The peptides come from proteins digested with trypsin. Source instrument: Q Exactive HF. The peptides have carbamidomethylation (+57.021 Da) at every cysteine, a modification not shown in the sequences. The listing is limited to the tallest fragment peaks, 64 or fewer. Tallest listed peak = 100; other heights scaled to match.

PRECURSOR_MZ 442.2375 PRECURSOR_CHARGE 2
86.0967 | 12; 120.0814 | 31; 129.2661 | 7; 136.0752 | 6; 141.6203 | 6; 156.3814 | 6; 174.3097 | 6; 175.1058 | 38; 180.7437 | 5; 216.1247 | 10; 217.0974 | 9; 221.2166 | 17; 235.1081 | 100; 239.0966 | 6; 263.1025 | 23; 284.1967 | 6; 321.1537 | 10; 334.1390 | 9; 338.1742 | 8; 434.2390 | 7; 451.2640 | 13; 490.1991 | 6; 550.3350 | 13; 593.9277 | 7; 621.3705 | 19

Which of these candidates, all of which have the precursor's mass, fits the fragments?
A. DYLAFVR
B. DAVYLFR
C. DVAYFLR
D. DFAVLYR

D
How many b and y ions match? 0 for A, 0 for B, 0 for C and 5 for D.

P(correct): 0.98
Fragment matches: 451.26 = y3 +LYR, 550.34 = y4 +V, 621.37 = y5 +A, 263.10 = b2 +DF, 334.14 = b3 +A, 321.15 = y2-NH3, 434.24 = y3-NH3, 235.11 = a2, 284.20 = AVL internal, 86.10 = immonium L/I, 120.08 = immonium F, 136.08 = immonium Y